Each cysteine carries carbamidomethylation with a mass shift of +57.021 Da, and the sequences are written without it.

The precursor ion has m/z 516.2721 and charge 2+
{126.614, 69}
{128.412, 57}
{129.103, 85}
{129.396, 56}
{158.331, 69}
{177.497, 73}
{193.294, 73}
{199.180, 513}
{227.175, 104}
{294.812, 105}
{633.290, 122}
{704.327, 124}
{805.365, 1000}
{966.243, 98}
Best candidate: ILTADQENK
Confidence in the match: very likely, 90%
PTMs: none; Calculated mass: 1030.5295 Da; Precursor error: +0.2 ppm; Explained intensity: 76%; Measured neutral mass: 1030.530 Da; Stretches of unproven order: D5-K9
Peak assignments:
y(5)+: 633.290
y(6)+ +A: 704.327
y(7)+ +T: 805.365
b(2)+ +IL: 227.175
y(1)-H2O+: 129.103
a(2)+: 199.180

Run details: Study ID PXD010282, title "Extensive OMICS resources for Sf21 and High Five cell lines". The study's record names Spodoptera frugiperda and Trichoplusia ni. The sample: strain: High Five; material: cells; extract: tryptic peptides, high pH reversed-phase prefractionated; method: MaxQuant Andromeda peak list, HCD FTMS. The proteins underwent trypsin digestion. Where isotope peaks gave a fragment's charge, it was converted to its singly charged m/z.